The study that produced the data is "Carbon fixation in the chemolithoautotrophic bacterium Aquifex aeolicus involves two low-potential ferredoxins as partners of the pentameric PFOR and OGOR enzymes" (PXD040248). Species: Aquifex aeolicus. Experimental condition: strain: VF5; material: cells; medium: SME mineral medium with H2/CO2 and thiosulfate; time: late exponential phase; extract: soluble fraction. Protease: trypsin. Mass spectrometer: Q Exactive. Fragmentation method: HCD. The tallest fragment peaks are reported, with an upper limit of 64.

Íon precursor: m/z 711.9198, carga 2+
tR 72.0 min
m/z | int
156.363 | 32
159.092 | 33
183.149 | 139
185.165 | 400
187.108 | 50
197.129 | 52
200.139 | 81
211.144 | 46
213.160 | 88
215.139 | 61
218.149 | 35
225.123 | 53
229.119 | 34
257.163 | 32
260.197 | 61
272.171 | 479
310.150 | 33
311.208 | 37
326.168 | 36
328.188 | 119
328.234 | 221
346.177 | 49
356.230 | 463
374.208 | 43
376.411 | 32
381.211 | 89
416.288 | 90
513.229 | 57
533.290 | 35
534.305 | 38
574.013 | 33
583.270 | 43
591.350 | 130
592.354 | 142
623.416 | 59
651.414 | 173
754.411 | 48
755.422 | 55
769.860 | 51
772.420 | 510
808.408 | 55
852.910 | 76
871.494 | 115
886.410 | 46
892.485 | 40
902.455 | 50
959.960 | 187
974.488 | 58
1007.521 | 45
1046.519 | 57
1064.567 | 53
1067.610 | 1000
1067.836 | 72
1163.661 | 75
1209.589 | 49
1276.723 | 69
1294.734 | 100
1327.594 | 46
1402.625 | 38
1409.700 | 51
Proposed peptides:
1. KAGVPVVPGSDGVLK (confidence 0.99)
Mods: none
Elemental formula: C64H111N17O19
Bonds covered: 10 of 14
From protein: Pyruvate carboxylase n-terminal domain (pycB, O67483)
Location: 124-138
Labelled peaks:
185.165	internal VL-28
197.129	internal VP
200.139	b2
213.160	internal VL
257.163	b3
260.197	y2
328.234	a4
356.230	b4
416.288	y4
513.229	internal PGSDGV
534.305	y11^2
651.414	b7
754.411	y8-18
772.420	y8
871.494	y9
1064.567	b12
1067.610	y11
1276.723	b14
1294.734	y14